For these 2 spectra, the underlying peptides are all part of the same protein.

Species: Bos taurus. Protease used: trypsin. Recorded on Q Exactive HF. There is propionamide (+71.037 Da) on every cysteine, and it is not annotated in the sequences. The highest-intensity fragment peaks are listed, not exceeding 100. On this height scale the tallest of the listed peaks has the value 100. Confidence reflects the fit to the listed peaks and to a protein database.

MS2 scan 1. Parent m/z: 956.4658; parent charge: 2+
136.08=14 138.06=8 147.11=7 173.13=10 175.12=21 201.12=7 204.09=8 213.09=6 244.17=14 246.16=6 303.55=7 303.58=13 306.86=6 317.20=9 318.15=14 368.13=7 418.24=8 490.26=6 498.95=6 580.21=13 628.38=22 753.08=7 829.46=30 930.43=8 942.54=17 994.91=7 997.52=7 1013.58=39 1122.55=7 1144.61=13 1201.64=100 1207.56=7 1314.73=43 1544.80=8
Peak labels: Imm-Y 136.08; internal LS-CO 173.13; y1 175.12; internal LS 201.12; y2 246.16; y3 317.20; b3 368.13; y4 418.24; b5-H2O 580.21; y6 628.38; y8 829.46; y9 942.54; y10 1013.58; y11 1144.61; y12 1201.64; y13 1314.73; y15 1544.80
Matches:
* YGM[Oxidation]TEIGMALSNPLTAAR, 99%

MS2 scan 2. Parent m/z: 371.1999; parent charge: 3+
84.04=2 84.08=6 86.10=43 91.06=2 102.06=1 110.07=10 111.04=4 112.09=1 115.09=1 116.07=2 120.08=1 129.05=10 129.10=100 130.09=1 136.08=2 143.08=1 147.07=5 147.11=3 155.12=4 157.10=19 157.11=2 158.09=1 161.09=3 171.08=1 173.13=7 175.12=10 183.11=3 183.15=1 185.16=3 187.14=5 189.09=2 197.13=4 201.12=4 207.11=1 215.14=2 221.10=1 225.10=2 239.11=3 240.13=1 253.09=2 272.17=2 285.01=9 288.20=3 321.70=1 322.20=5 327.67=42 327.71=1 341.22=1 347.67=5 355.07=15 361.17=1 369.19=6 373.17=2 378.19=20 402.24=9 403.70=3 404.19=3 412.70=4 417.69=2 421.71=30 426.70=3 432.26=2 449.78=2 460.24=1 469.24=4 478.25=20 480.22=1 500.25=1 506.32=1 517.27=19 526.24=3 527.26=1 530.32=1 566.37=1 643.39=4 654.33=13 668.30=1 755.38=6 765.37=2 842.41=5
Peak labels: Imm-L/I 86.10; Imm-H 110.07; Imm-R-NH3 112.09; a2 129.10; b2 157.10; y1-NH3 158.09; internal ST-CO 161.09; internal ST-H2O 171.08; internal LS-CO 173.13; y1 175.12; internal LS-H2O 183.11; internal ST 189.09; internal LS 201.12; internal TH-H2O 221.10; internal HD-CO 225.10; internal TH 239.11; internal HD 253.09; y2 288.20; y5++ 327.67; y6-H2O++ 369.19; y6++ 378.19; y3 402.24; y7++ 421.71; b9++ 469.24; y8++ 478.25; y4-NH3 500.25; y4 517.27; y5 654.33; y6 755.38; y7 842.41
Matches:
* GVLSTHDNIR, 99%

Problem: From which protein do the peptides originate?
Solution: Malonate--CoA ligase ACSF3, mitochondrial (ACSF3, Q58DN7).

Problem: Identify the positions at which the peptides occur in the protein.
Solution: GVLSTHDNIR (212-221), YGMTEIGMALSNPLTAAR (356-373).

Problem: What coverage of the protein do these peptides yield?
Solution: Of 586 residues, they cover 28 (5%).